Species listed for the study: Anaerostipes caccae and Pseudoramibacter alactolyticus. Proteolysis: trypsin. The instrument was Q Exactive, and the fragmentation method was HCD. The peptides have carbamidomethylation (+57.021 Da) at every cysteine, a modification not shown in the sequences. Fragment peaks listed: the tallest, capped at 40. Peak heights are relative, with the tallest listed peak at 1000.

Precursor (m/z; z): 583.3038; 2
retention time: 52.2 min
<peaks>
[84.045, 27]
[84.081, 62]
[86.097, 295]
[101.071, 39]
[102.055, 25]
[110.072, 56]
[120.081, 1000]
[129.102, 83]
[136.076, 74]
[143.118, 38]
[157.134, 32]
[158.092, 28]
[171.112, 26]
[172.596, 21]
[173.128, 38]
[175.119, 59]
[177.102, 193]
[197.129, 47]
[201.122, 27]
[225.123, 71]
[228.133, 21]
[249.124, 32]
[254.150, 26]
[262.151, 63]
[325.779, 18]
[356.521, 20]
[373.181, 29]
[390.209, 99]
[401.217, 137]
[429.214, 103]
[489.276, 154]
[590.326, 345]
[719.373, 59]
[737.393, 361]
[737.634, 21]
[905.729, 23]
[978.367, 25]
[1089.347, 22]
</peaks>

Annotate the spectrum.
ion	m/z
imm F	120.081
y6	737.393
y5	590.326
imm L/I	86.097
y4	489.276
a4	401.217
b4	429.214
y3	390.209
b2	225.123
y2	262.151
y1	175.119
a2	197.129
imm Q	101.071
int TV-28	173.128
int LG-28	143.118
int FT	249.124
y3-17	373.181
y1-17	158.092
int TV	201.122
a1	84.045
int LG	171.112
a3	254.150
int VQ	228.133

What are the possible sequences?
(pyro)-QLGFFTVQSR 99%

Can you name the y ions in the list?
y1, y2, y3, y4, y5 and y6.

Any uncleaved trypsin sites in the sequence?
Missed sites: 0.

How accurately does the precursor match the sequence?
We calculate m/z 583.3037, so the error is +0.2 ppm.

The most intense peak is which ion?
It is imm F at m/z 120.081: the immonium ion of phenylalanine.